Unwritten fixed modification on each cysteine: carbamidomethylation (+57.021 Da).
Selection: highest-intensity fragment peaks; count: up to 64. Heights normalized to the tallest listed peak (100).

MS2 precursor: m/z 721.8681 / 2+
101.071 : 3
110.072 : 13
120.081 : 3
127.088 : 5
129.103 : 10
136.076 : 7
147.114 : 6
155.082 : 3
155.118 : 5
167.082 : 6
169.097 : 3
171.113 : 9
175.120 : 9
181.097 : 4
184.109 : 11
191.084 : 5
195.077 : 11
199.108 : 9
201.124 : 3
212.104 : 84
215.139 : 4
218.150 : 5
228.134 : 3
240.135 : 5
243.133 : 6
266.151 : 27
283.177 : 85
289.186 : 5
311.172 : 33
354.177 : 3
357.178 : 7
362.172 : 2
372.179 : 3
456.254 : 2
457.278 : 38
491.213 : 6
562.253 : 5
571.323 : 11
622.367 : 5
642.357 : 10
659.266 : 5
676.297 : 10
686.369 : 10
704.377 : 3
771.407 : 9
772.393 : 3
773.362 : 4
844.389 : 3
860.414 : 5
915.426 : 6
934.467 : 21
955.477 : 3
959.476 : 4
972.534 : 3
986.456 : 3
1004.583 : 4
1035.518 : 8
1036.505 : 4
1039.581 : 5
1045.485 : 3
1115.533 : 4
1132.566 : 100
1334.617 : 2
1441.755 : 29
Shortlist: {"[Delta:H(2)C(2)]-QGVPTYEANPAAAK": "90%"}
Modified residues: an acetaldehyde adduct on the N-terminus
Monoisotopic mass: 1441.7201 Da
Intensity explained: 73%
Bonds covered: 12 of 13
Precursor neutral mass: 1441.722 Da
Order not fixed by the main ion series: P10-A11
Fragment assignments:
147.114 y1
218.150 y2
289.186 y3
457.278 y5
571.323 y6
642.357 y7
771.407 y8
934.467 y9
1035.518 y10
1132.566 y11
155.082 b1
212.104 b2
311.172 b3
986.456 b9
129.103 y1-18
201.124 y2-17
1115.533 y11-17
195.077 b2-17
127.088 a1
184.109 a2
283.177 a3
169.097 internal PA
171.113 internal PT-28
181.097 internal PT-18
199.108 internal PT
240.135 internal PAA
354.177 internal ANPA
362.172 internal PTY
491.213 internal PTYE
562.253 internal PTYEA
676.297 internal PTYEAN
101.071 imm(Q)
136.076 imm(Y)

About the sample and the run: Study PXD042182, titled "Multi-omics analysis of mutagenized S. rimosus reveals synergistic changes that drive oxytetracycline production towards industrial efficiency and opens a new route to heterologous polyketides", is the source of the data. Organism: Streptomyces rimosus subsp. rimosus. Sample conditions: material: cells. The digest was prepared with trypsin. The measurements were made on Q Exactive HF. Multiply charged fragments may be listed at their singly charged m/z, since the data were charge-deconvoluted.